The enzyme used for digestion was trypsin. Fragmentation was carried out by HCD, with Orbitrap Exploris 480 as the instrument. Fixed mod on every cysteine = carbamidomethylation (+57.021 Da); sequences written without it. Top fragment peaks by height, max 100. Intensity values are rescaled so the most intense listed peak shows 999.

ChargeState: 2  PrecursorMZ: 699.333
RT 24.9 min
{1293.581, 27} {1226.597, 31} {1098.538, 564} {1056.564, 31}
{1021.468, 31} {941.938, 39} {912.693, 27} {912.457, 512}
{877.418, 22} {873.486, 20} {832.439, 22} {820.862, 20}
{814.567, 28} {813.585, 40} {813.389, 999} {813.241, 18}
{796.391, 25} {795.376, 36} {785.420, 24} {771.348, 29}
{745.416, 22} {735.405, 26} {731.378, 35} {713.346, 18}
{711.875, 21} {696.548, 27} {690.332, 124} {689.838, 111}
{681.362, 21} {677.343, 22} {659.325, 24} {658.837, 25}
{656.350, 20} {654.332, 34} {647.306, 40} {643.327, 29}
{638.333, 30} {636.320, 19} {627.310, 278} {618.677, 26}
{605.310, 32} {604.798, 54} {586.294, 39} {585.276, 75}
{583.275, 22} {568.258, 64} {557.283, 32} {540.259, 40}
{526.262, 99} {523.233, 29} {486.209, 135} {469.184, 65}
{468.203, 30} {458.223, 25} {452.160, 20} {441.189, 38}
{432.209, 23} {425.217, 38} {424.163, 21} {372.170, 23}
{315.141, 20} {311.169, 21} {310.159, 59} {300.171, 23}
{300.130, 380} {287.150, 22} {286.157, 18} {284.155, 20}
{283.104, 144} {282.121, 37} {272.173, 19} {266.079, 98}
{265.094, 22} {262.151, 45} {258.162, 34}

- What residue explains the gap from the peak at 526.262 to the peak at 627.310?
  The gap equals 101.048 and corresponds to threonine (T), which has a residue mass of 101.048.

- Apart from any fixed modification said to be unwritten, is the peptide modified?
  Nope.

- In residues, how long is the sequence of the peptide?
  Peptide length = 11 residues.

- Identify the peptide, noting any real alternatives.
  NGQWVWTTYSR, 99%

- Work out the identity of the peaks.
  258.16 [WV-CO internal], 262.15 [y2], 282.12 [b3-H2O], 283.10 [b3-NH3], 286.16 [WV internal], 300.13 [b3], 372.17 [GQW internal], 425.22 [y3], 468.20 [b4-H2O], 469.18 [b4-NH3], 486.21 [b4], 526.26 [y4], 557.28 [a5], 585.28 [b5], 604.80 [y9-H2O^2], 627.31 [y5], 690.33 [precursor-H2O^2], 795.38 [y6-H2O], 813.39 [y6], 912.46 [y7], 1098.54 [y8], 1226.60 [y9]